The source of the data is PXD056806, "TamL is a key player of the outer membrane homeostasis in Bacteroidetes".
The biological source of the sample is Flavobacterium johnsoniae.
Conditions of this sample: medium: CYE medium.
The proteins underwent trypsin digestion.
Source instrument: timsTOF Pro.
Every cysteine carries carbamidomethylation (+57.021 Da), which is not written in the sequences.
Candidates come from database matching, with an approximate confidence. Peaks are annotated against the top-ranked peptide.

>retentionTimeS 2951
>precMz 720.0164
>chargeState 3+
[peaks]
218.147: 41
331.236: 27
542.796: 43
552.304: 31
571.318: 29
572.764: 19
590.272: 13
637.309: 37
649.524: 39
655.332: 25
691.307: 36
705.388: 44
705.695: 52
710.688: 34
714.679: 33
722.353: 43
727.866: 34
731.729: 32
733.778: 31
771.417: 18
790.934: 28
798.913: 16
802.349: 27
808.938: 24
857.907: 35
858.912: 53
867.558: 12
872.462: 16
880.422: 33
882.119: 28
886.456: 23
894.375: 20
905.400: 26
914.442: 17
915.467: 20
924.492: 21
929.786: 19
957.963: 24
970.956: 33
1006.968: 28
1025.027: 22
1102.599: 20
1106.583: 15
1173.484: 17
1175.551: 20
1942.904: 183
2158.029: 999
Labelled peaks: 218.147 is y(2), 331.236 is y(3), 894.375 is y(8), 857.907 is y(15)(2+), 914.442 is y(16)(2+), 1942.904 is y(17), 970.956 is b(17)(2+), 905.400 is b(16)-H2O(2+), 2158.029 is p
Proposed peptide: SKDLSTVRVDYMSDDDLAK (0.90)
Mods: none
Molecular formula: C90H148N24O35S
Explained intensity: 57%
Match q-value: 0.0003
Source protein: Polysaccharide export protein (Fjoh_0353, A5FN31)
Protein positions: 27-45
Residues whose order the peaks leave open: S1-K2, S5-Y11, M12-D16, A18-K19